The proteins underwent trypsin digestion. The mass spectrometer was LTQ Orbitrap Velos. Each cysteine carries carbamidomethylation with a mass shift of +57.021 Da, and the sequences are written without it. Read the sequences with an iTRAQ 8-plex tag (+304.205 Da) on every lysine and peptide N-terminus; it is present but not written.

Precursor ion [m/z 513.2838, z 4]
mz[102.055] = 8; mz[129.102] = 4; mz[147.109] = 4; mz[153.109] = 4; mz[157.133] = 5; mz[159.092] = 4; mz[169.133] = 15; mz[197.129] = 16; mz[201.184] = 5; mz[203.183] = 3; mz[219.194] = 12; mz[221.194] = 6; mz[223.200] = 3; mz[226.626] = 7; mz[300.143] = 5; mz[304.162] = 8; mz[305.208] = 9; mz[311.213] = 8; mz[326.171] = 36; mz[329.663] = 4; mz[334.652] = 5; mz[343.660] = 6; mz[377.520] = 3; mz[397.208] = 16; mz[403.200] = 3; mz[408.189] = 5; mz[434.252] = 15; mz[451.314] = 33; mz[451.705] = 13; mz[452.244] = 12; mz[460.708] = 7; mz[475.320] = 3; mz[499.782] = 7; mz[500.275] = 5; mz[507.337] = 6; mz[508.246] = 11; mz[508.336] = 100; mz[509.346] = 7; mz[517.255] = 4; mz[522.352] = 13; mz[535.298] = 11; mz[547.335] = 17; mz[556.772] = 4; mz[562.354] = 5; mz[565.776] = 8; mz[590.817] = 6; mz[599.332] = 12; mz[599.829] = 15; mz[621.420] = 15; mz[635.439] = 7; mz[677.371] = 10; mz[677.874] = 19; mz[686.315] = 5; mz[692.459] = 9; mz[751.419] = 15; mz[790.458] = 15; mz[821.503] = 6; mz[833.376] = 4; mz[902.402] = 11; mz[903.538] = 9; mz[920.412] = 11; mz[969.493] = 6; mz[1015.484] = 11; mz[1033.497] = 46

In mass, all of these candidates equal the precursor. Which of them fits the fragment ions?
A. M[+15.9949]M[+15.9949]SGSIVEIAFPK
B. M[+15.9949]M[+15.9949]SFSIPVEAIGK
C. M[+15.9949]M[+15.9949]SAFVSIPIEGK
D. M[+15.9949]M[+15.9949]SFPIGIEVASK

The answer is M[+15.9949]M[+15.9949]SFSIPVEAIGK, option B. Matched b and y fragment ions: 3 for A, 11 for B, 4 for C and 4 for D.

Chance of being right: 99%
Marked peaks: 102.06 (immonium E), 305.21 (whole tag), 311.21 (y3++), 326.17 (internal-PVE), 397.21 (internal-PVEA), 451.31 (y1), 452.24 (b1), 508.34 (y2), 621.42 (y3), 686.32 (b3), 692.46 (y4), 821.50 (y5), 833.38 (b4), 902.40 (b5-H2O), 903.54 (y6-NH3), 920.41 (b5), 969.49 (b6-CH4SO), 1015.48 (b6-H2O), 1033.50 (b6)